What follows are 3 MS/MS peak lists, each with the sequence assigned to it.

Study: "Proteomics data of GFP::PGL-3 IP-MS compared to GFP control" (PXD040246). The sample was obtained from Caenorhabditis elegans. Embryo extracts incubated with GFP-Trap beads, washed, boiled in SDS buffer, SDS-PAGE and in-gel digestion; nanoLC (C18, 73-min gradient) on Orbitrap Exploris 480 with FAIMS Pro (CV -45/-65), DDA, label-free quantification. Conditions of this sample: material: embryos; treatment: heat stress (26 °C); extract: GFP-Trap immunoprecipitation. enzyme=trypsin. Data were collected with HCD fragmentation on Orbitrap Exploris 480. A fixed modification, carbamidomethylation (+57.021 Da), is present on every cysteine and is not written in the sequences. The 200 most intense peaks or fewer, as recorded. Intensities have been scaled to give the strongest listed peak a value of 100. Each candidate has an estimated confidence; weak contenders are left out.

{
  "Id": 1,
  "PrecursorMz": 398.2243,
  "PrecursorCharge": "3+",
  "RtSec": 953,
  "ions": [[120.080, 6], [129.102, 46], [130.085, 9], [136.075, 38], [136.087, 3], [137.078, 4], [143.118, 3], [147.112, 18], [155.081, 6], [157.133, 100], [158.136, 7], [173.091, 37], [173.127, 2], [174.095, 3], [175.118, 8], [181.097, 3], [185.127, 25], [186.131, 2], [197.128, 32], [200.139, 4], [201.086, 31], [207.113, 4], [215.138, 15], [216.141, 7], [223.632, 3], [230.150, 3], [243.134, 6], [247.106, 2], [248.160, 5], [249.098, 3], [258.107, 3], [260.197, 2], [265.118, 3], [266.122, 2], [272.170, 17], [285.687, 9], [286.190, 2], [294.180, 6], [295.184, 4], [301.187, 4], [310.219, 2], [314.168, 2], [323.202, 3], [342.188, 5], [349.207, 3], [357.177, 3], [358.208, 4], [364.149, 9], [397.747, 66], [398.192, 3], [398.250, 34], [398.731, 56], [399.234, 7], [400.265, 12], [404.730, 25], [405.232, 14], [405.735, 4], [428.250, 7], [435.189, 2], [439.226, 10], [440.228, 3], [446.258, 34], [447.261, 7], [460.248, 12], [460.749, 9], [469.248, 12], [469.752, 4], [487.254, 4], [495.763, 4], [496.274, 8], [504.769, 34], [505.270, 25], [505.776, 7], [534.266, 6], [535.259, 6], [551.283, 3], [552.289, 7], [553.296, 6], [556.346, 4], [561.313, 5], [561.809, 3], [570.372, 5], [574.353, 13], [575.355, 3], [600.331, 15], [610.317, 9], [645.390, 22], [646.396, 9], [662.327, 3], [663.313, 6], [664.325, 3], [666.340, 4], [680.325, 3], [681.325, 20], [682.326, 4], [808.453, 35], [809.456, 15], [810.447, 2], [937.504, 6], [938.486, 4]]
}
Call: ALAEYAKPTTK (secure, 99%)
Ion assignments: 147.112 y1, 248.160 y2, 349.207 y3, 446.258 y4, 223.632 y4^2+, 574.353 y5, 645.390 y6, 323.202 y6^2+, 808.453 y7, 404.730 y7^2+, 469.248 y8^2+, 504.769 y9^2+, 561.313 y10^2+, 185.127 b2, 129.102 y1-H2O, 130.085 y1-NH3, 230.150 y2-H2O, 428.250 y4-H2O, 556.346 y5-H2O, 460.248 y8-H2O^2+, 495.763 y9-H2O^2+, 157.133 a2, 173.091 int. AE-CO, 200.139 int. AK, 201.086 int. AE, 314.168 int. LAE, 364.149 int. AEY, 435.189 int. AEYA, 136.075 Y immonium, 137.078 Y immonium 13C, 158.136 a2 13C, 174.095 int. AE-CO 13C, 186.131 b2 13C, 405.232 y7^2+ 13C, 405.735 y7^2+ 13C2, 447.261 y4 13C, 460.749 y8-H2O^2+ 13C, 469.752 y8^2+ 13C, 505.270 y9^2+ 13C, 505.776 y9^2+ 13C2, 575.355 y5 13C, 646.396 y6 13C, 809.456 y7 13C

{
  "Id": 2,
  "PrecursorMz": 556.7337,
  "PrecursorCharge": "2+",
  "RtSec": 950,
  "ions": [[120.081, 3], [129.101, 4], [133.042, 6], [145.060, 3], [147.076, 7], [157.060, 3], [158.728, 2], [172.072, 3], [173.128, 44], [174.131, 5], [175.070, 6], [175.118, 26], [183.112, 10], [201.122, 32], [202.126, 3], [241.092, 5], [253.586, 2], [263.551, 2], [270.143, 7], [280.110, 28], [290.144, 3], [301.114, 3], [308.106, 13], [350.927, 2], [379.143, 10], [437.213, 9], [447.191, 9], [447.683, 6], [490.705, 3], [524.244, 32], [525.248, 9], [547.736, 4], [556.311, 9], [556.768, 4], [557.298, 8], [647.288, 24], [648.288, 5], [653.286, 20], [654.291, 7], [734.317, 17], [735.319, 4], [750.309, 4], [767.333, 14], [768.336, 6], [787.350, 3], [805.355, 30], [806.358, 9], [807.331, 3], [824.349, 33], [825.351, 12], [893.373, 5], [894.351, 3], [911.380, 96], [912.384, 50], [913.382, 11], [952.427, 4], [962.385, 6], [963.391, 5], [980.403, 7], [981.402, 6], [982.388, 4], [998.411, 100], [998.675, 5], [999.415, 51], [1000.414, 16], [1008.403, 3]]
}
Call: CFASPNTCR (secure, 99%)
Ion assignments: 175.118 y1, 647.288 y5, 734.317 y6, 805.355 y7, 952.427 y8, 308.106 b2, 379.143 b3, 787.350 y7-H2O, 133.042 a1, 280.110 a2, 547.736 prec-H2O^2+, 120.081 F immonium, 648.288 y5 13C, 735.319 y6 13C, 806.358 y7 13C

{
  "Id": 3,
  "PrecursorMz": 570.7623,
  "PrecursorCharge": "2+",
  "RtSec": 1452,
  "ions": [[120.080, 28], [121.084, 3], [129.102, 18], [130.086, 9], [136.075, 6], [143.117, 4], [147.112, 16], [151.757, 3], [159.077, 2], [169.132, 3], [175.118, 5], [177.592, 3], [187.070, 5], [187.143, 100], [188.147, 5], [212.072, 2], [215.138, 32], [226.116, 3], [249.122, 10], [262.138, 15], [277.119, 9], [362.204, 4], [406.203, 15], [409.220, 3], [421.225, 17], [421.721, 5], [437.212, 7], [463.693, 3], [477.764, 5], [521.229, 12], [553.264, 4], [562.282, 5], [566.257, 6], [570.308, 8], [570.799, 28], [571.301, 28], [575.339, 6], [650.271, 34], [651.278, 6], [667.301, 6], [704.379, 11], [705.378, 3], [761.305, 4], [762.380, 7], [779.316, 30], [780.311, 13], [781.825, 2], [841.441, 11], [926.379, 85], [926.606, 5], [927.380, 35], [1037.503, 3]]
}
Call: TLFEEDGSSR (secure, 99%)
Ion assignments: 175.118 y1, 406.203 y4, 521.229 y5, 650.271 y6, 779.316 y7, 926.379 y8, 463.693 y8^2+, 215.138 b2, 362.204 b3, 761.305 y7-H2O, 187.143 a2, 249.122 int. FE-CO, 277.119 int. FE, 120.080 F immonium, 121.084 F immonium 13C, 188.147 a2 13C, 651.278 y6 13C, 927.380 y8 13C